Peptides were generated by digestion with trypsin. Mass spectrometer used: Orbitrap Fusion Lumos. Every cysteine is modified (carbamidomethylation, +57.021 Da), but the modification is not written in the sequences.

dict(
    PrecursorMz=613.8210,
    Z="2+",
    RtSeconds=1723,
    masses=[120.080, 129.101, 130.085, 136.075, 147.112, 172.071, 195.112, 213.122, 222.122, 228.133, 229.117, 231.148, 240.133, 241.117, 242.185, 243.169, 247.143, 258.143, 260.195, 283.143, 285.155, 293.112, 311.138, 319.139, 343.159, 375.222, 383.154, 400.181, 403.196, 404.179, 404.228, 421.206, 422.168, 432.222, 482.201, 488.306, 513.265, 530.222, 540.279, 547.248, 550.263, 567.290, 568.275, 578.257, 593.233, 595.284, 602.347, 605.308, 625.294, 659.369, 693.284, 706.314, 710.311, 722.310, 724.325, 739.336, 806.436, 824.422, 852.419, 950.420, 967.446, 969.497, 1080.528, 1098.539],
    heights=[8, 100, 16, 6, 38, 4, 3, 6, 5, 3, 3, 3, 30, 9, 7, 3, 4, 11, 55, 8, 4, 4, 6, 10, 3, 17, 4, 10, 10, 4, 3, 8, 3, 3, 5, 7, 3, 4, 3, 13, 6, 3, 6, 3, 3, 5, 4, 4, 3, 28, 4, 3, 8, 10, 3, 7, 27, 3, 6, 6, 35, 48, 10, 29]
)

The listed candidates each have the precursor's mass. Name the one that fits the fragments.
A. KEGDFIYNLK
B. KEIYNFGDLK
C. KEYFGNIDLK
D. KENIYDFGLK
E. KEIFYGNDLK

C

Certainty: 99%
Peaks accounted for:
Imm-F: 120.08
y_1-H2O: 129.10
y_1-NH3: 130.09
Imm-Y: 136.08
y_1: 147.11
int. GN: 172.07
int. NI: 228.13
int. ID: 229.12
b_2-H2O: 240.13
b_2-NH3: 241.12
y_2-H2O: 242.19
y_2-NH3: 243.17
b_2: 258.14
y_2: 260.20
int. YF-CO: 283.14
int. GNI: 285.16
int. EY: 293.11
int. YF: 311.14
int. FGN: 319.14
int. NID: 343.16
y_3: 375.22
int. GNID: 400.18
b_3-H2O: 403.20
b_3-NH3: 404.18
b_3: 421.21
int. FGNI: 432.22
int. YFGN: 482.20
y_4: 488.31
a_4: 540.28
b_4-H2O: 550.26
b_4: 568.28
y_5: 602.35
precursor-NH3(2+): 605.31
b_5: 625.29
y_6: 659.37
b_6-NH3: 722.31
b_6: 739.34
y_7: 806.44
a_7: 824.42
b_7: 852.42
b_8-NH3: 950.42
b_8: 967.45
y_8: 969.50
b_9: 1080.53
y_9: 1098.54